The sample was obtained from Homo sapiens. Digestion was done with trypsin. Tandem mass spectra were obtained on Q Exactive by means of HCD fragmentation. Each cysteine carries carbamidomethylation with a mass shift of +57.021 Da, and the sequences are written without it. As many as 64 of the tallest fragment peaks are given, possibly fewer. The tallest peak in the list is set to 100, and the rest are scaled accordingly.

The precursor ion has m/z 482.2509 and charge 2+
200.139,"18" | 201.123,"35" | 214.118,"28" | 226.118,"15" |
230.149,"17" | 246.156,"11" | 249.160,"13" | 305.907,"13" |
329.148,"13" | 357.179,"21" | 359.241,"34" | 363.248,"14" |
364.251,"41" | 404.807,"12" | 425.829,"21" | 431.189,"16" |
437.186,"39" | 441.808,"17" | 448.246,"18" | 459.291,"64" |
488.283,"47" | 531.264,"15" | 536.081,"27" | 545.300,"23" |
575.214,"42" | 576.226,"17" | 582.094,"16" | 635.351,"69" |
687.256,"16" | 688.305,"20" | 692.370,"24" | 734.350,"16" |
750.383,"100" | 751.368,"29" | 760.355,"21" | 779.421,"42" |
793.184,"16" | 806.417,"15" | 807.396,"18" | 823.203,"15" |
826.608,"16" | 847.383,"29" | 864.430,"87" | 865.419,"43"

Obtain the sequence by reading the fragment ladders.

With m/z 482.2509 and charge 2+, the precursor has a neutral mass of 962.487 Da.

The y-ion series, read from the C-terminus, with a start of 19.018 (water plus a proton):
y2 246.156: +227.138 = tentatively A + R, or L/I + N, or Q + V, order unknown
y3 359.241: +113.085 = L/I
y4 488.283: +129.042 = E
y5 635.351: +147.068 = F
y6 750.383: +115.032 = D
y7 864.430: +114.047 = N
Final y -> MH+: 99.06 = V

b series, reading in from the N-terminus, initial value a proton (1.007):
b2 214.118: +213.111 = tentatively G + R, or N + V, order unknown
b3 329.148: +115.030 = D

So far the sequence reads VNDFEL<227.138>, with masses in place of the unread parts. Any L could be I.

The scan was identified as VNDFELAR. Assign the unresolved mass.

227.138: AR, 227.138 by calculation
Calculated mass 962.482 Da; observed 962.487 Da.

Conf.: firm
Fragment annotation: 214.118 is b2, 246.156 is y2, 329.148 is b3, 359.241 is y3, 488.283 is y4, 635.351 is y5, 750.383 is y6, 864.430 is y7